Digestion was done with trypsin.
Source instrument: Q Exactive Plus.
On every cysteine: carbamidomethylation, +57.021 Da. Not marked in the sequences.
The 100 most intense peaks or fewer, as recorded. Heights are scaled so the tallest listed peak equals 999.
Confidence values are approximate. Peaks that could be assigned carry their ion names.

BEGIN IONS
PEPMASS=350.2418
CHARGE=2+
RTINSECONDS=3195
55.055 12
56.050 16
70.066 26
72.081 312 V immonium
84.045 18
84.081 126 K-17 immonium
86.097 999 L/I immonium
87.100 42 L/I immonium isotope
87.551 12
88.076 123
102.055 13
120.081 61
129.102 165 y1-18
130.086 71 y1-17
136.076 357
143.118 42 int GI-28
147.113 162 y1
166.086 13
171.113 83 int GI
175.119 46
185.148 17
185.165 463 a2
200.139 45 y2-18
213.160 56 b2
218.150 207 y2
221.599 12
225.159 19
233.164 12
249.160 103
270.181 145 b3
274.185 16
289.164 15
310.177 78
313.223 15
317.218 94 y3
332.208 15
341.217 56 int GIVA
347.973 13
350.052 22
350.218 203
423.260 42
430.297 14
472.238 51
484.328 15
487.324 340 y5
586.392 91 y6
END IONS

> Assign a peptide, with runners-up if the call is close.
LVGIVAK
How sure: 0.99
Lower-ranked matches: n/a

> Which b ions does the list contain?
b2 and b3.

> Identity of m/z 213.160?
The ion b2 gives the peak at m/z 213.160; it corresponds to the first 2 residues (LV), charge 1+.

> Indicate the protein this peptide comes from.
Heat shock protein 70, putative (PBANKA_0914400, A0A509ALK6), residues 88 to 94.

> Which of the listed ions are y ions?
y1, y2, y3, y5 and y6.